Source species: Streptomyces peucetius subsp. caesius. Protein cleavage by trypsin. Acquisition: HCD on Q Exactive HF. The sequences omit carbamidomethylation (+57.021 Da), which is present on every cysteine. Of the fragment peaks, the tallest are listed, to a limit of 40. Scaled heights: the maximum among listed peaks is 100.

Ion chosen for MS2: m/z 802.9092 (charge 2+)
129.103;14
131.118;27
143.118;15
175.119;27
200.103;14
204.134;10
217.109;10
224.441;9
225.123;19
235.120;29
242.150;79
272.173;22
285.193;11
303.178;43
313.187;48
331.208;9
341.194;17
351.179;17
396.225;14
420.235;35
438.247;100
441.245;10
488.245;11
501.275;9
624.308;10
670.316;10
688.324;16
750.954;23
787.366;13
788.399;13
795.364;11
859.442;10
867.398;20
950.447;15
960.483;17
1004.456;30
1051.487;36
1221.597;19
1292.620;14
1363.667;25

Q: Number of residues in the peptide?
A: Number of residues: 15.

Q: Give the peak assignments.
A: 129.103 y1-H2O | 200.103 int. QA | 204.134 y2 | 225.123 b2-NH3 | 235.120 int. PH | 242.150 b2 | 285.193 a3 | 313.187 b3 | 341.194 y3 | 420.235 y4-H2O | 438.247 y4 | 441.245 b5 | 624.308 y6 | 787.366 y7 | 950.447 y8 | 1051.487 y9 | 1221.597 y11 | 1292.620 y12 | 1363.667 y13

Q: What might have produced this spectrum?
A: IQAAGITYYADPHGK
Assignment confidence: 99%

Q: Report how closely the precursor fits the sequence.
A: Error +2.7 ppm vs. calculated m/z 802.9070.

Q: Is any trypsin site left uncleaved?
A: Missed cleavages: none.

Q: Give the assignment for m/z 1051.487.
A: The ion observed at m/z 1051.487 is y9. It represents the last 9 residues (TYYADPHGK), charge 1+.